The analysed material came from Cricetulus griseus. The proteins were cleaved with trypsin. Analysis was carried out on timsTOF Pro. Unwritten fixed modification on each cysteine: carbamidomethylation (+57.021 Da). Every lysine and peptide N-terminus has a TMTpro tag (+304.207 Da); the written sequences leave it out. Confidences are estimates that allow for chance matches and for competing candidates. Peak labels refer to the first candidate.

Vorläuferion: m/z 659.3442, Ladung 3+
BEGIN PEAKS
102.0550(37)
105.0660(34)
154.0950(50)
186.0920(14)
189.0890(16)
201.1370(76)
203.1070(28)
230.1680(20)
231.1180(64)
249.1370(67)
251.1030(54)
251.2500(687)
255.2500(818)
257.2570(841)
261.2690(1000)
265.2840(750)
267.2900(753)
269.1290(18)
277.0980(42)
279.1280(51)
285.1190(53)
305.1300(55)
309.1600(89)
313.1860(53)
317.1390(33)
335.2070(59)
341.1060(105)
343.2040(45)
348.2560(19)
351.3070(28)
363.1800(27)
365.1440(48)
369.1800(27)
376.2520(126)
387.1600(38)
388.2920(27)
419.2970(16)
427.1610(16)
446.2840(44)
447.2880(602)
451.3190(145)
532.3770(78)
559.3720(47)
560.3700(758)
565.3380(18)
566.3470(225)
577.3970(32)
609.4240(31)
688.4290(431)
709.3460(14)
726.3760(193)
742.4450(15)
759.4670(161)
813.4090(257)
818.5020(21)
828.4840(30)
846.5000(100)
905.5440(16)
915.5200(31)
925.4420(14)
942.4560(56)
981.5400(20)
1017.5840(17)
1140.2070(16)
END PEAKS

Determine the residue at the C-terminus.
Lysine [K].

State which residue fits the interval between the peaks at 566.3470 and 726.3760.
Gap of 160.0290 observed, consistent with residue mass 160.0306 for cysteine (C) with carbamidomethylation.

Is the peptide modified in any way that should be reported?
Negative.

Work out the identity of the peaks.
102.0550 -> E immonium; 313.1860 -> int(AIQ); 348.2560 -> a1; 376.2520 -> b1; 419.2970 -> a2; 447.2880 -> b2; 451.3190 -> y1; 532.3770 -> a3; 560.3700 -> b3; 566.3470 -> y2; 688.4290 -> b4; 709.3460 -> y3-NH3; 726.3760 -> y3; 742.4450 -> b5-NH3; 759.4670 -> b5; 813.4090 -> y4; 818.5020 -> a6; 828.4840 -> b6-H2O; 846.5000 -> b6; 915.5200 -> b7-H2O; 942.4560 -> y5

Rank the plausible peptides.
AAIQASSTESCDK (firm)

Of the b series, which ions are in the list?
b1, b2, b3, b4, b5 and b6.

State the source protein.
Lamina-associated polypeptide 2, isoforms beta/delta/epsilon/gamma (H671_1g3499, A0A061ILB0), residues 549 to 561; it is shared, with other genes numbering 2.

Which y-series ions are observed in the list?
y1, y2, y3, y4 and y5.